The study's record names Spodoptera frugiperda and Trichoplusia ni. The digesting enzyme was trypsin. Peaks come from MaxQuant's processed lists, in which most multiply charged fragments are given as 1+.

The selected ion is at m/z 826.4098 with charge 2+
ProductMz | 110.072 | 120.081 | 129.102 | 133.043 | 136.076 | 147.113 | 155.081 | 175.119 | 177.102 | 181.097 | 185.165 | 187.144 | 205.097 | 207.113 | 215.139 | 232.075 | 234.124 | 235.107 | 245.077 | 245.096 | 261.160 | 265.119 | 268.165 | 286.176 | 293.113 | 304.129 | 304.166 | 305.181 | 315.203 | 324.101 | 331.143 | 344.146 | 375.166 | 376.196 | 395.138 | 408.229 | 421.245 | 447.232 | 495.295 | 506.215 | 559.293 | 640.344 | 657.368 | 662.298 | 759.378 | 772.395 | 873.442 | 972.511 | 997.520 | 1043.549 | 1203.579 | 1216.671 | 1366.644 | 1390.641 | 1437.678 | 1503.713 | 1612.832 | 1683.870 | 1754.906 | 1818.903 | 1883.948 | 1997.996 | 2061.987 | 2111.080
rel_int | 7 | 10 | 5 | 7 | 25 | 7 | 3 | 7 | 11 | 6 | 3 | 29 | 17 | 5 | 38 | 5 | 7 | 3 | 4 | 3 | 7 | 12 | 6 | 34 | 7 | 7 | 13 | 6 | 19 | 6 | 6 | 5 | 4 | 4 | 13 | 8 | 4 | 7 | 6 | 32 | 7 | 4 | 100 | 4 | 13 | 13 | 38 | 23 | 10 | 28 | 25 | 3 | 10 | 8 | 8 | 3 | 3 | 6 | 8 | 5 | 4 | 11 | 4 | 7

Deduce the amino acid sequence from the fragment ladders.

In neutral form, the 2+ precursor at m/z 826.4098 has a mass of 1650.805 Da.

y ions: C-terminus first, starting mass water plus a proton (19.018):
y1 175.119: +156.101 = R
y3 376.196: +201.077 = perhaps N + S (order unknown)
y4 447.232: +71.036 = A
y6 657.368: +210.136 = perhaps L/I + P (order unknown)
y7 772.395: +115.027 = D
y8 873.442: +101.047 = T
y9 972.511: +99.069 = V
y10 1043.549: +71.038 = A
y11 1203.579: +160.030 = C(+57.02)
y12 1366.644: +163.065 = Y
y13 1437.678: +71.034 = A
Remainder from the last y ion to MH+: 214.13 = perhaps L/I + T (order unknown)

b-ion ladder, read starting at the N-terminus, from a single proton (1.007):
b2 215.139: +214.132 = perhaps L/I + T (order unknown)
b3 286.176: +71.037 = A

Sequence with mass gaps: <214.132>AYC[+57.0215]AVTD<210.136>A<201.077>R.

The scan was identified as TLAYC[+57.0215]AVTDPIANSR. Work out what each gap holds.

TL weighs 214.132, for the gap of 214.132.
PI weighs 210.137, for the gap of 210.136.
NS weighs 201.075, for the gap of 201.077.
Calculated mass 1650.804 Da; observed 1650.805 Da.

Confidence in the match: high, 99%
Interpreted peaks:
mz,ion
175.119,y1
376.196,y3
447.232,y4
657.368,y6
772.395,y7
873.442,y8
972.511,y9
1043.549,y10
1203.579,y11
1366.644,y12
1437.678,y13
215.139,b2
286.176,b3
640.344,y6-NH3
268.165,b3-H2O
662.298,b6-H2O
187.144,a2
207.113,internal AY-CO
232.075,internal C[+57.0215]A
235.107,internal AY
324.101,internal YC[+57.0215]
331.143,internal C[+57.0215]AV
395.138,internal AYC[+57.0215]
133.043,imm. C(cam)
136.076,imm. Y